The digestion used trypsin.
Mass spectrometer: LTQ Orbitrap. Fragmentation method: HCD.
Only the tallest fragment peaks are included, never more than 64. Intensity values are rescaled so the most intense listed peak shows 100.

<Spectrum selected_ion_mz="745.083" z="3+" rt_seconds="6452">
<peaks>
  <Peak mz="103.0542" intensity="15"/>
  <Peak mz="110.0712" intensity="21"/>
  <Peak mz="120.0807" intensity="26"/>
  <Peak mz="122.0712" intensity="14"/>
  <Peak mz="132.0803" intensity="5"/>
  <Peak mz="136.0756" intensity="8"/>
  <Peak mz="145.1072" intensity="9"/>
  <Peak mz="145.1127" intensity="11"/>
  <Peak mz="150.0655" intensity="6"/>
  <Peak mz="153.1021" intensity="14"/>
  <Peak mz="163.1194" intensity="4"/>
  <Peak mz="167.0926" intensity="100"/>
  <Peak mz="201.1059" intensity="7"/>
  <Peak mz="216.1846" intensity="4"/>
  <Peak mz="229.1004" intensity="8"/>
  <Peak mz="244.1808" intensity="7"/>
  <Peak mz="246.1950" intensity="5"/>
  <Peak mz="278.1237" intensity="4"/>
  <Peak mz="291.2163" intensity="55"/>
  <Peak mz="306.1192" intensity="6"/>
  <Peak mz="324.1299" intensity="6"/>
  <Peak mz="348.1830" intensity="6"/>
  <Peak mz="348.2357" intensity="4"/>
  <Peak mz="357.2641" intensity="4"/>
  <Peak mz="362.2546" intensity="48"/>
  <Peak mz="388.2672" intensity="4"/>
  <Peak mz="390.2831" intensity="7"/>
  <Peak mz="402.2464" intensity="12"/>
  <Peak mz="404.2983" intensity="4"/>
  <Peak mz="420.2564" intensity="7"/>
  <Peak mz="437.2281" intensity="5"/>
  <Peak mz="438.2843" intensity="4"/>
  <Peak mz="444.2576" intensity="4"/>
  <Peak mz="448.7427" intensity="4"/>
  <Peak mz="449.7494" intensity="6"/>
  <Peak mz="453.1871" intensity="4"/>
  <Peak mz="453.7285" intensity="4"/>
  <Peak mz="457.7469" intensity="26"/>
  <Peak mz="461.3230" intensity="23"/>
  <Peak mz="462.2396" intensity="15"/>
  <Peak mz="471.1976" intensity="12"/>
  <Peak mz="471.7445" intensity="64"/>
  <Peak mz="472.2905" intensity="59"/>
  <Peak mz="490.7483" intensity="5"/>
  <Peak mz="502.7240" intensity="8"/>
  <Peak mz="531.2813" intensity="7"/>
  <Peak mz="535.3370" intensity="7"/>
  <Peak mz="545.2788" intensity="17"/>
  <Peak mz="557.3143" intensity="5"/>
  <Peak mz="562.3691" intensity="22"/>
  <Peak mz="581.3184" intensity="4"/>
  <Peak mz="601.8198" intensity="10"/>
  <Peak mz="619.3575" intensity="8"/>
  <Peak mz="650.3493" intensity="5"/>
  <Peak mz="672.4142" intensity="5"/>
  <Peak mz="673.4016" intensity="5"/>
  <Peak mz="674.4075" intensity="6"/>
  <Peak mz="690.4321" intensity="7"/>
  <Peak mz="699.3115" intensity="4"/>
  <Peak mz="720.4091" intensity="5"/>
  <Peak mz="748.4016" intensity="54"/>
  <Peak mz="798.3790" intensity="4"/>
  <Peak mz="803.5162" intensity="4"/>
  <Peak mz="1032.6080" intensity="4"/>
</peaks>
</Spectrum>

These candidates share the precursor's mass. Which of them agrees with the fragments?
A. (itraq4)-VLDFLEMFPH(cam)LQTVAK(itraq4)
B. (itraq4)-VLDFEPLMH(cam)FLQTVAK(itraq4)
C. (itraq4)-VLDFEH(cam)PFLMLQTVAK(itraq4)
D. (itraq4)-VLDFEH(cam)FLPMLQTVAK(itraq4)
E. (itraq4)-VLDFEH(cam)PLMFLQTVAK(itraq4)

D fits best.

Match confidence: 90%
What each peak is: y1+ +K(itraq4) = 291.22, y2+ +A = 362.25, y3+ +V = 461.32, y4+ +T = 562.37, y5+ +Q = 690.43, y6+ +L = 803.52, b1+ +(itraq4)-V = 244.18, b2+ +L = 357.26, b3+ +D = 472.29, b4+ +F = 619.36, b5+ +E = 748.40, b6++ +H(cam) = 471.74, b7++ +F = 545.28, b8++ +L = 601.82, b9++ +P = 650.35, y5-H2O+ = 672.41, y5-NH3+ = 673.40, a1+ = 216.18, a5+ = 720.41, internal PM-CO = 201.11, internal PM = 229.10, internal EH(cam)-H2O = 306.12, internal EH(cam) = 324.13, internal FEH(cam)-H2O = 453.19, internal FEH(cam) = 471.20, H immonium = 110.07, F immonium = 120.08